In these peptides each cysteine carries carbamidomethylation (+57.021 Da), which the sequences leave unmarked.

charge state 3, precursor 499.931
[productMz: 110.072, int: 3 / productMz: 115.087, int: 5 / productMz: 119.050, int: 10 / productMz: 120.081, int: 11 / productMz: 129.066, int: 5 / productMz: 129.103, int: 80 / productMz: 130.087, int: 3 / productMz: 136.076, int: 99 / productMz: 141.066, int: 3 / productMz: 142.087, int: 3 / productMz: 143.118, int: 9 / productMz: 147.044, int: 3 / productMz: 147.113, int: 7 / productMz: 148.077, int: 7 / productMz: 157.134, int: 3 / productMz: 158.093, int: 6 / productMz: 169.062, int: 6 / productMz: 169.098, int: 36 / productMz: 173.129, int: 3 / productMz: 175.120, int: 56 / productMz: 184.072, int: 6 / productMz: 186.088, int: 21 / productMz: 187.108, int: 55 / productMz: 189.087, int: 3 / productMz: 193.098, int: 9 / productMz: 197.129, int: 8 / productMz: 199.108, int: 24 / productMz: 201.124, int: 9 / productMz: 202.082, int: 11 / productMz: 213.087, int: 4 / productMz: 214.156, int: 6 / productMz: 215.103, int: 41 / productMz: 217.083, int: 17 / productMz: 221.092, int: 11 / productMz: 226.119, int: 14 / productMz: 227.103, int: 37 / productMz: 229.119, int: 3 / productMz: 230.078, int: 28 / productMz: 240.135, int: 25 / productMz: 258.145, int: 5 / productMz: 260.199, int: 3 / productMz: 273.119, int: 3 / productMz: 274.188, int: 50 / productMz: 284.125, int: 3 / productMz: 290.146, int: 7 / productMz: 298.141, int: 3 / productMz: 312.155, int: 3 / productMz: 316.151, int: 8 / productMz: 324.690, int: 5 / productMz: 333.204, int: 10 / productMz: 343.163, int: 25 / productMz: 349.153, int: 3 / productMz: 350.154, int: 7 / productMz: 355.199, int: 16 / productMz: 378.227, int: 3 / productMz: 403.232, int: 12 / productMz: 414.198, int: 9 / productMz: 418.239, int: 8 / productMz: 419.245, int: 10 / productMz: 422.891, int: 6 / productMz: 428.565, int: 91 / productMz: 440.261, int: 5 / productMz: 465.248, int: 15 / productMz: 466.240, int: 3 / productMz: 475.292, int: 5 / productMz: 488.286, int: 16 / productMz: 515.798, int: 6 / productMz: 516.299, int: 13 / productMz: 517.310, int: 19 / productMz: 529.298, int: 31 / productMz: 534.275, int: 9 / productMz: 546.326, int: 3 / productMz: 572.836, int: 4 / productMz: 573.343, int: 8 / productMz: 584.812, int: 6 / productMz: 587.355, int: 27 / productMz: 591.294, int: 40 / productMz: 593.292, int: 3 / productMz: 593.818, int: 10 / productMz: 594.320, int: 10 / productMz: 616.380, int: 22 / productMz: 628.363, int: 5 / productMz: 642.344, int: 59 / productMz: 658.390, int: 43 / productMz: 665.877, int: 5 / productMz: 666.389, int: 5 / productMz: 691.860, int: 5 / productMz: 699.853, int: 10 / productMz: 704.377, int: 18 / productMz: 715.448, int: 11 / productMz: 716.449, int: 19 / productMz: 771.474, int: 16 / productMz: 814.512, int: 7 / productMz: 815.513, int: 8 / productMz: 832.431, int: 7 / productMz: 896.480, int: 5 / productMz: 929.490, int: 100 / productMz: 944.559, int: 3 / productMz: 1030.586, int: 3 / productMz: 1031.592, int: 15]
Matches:
- VDPEKPQLGMIDR [99%]
Modified residues: none
Formula: C64H108N18O21S
Monoisotopic mass: 1496.7657 Da
Cleavages seen: 12 of 12
From protein: Poly [ADP-ribose] polymerase 1 (PARP1, P09874)
Protein positions: 144-156
Organism: Homo sapiens
Assignments:
m/z 158.09: y1-NH3
m/z 175.12: y1
m/z 187.11: a2
m/z 215.10: b2
m/z 273.12: y2-NH3
m/z 290.15: y2
m/z 312.16: b3
m/z 355.20: int(PEK)
m/z 403.23: y3
m/z 428.57: y11+++
m/z 465.25: y8++
m/z 529.30: y9++
m/z 534.28: y4
m/z 584.81: y10-H2O++
m/z 591.29: y5
m/z 593.82: y10++
m/z 594.32: y10++ 13C
m/z 642.34: y11++
m/z 699.85: y12++
m/z 704.38: y6
m/z 832.43: y7
m/z 929.49: y8

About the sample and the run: The biological source of the sample is Homo sapiens. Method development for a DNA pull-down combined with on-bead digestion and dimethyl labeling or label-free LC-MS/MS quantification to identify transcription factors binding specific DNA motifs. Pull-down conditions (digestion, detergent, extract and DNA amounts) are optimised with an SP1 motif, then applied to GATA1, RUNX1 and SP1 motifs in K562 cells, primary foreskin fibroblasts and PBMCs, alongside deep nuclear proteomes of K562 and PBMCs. Sample details: treatment: SP1 motif DNA; method: label-free; reduction/alkylation: TCEP and MMTS. Fragmentation by HCD.